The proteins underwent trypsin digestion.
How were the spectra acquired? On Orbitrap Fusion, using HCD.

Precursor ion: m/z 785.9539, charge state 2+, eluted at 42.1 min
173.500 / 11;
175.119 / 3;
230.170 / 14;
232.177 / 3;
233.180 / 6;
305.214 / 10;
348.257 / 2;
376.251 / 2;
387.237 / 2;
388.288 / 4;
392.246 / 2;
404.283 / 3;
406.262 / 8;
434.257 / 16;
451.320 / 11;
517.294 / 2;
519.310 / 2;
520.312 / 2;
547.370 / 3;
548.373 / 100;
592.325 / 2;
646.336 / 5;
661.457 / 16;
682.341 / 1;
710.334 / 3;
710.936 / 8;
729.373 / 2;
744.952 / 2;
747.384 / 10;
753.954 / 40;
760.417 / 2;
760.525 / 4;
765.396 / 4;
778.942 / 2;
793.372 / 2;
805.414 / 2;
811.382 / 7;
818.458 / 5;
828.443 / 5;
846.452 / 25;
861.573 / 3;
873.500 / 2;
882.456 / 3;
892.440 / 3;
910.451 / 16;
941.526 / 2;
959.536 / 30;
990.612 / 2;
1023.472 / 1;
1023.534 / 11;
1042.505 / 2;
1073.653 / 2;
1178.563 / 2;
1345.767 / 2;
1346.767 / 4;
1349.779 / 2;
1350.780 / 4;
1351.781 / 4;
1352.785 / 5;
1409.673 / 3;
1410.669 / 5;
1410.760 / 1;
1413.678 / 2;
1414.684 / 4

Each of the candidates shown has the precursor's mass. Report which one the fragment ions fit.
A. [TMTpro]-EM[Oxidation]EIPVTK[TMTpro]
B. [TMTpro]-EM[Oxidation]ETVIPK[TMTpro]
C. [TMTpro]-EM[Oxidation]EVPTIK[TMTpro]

Answer: B, [TMTpro]-EM[Oxidation]ETVIPK[TMTpro]. b and y ions that find a matching peak: 5 for A, 11 for B and 5 for C.

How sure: 99%
Marked peaks: y2 = 548.37; precursor-64^2 = 753.95; b6-64 = 959.54; b5-64 = 846.45; b1 = 434.26; b5 = 910.45; y3 = 661.46; b6 = 1023.53; y1 = 451.32; b4-64 = 747.38; tag ion = 305.21; a1 = 406.26; b4 = 811.38; b3-64 = 646.34; y4 = 760.53; y5 = 861.57; b3 = 710.33; b5-18 = 892.44; a5 = 882.46; y7-64 = 1073.65; b4-18 = 793.37; b2-64 = 517.29; y6 = 990.61; a3 = 682.34